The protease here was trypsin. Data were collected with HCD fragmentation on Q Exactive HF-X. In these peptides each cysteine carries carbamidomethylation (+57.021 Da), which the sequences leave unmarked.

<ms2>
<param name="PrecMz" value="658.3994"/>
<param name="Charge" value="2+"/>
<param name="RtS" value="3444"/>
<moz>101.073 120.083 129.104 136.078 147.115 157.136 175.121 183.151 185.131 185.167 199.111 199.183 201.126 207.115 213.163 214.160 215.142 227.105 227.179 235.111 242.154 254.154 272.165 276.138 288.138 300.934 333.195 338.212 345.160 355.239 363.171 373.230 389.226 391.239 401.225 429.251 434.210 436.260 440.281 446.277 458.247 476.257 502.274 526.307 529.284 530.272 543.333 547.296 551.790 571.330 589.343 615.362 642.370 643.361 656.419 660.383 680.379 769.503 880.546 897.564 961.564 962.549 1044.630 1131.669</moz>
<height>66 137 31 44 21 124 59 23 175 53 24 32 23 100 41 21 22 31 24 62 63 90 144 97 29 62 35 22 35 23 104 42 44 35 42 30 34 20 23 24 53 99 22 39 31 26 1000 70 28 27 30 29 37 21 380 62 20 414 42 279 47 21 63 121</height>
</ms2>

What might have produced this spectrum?
LASFQLIPISAR - 99%

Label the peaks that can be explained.
543.33 y5, 769.50 y7, 656.42 y6, 897.56 y8, 185.13 b2, 272.17 b3, 120.08 immonium F, 157.14 a2, 1131.67 y10, 363.17 internal-SFQ, 207.12 internal-SF-CO, 476.26 internal-SFQL, 276.14 internal-FQ, 254.15 b3-H2O, 547.30 b5, 101.07 immonium Q, 242.15 internal-QL, 1044.63 y9, 235.11 internal-SF, 660.38 b6, 175.12 y1, 389.23 internal-FQL, 401.23 b4-H2O, 880.55 y8-NH3, 526.31 y5-NH3, 642.37 b6-H2O, 333.20 y3, 345.16 internal-SFQ-H2O, 434.21 internal-ASFQ, 199.18 internal-LI-CO, 529.28 b5-H2O, 429.25 y4-NH3, 530.27 b5-NH3, 227.18 internal-LI, 446.28 y4, 440.28 y8-H2O^2, 355.24 internal-QLI, 201.13 internal-IS, 214.16 internal-QL-CO

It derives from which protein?
Heat-inducible transcription repressor HrcA (hrcA, A0A1D2JWR9, Brochothrix thermosphacta), residues 134 to 145.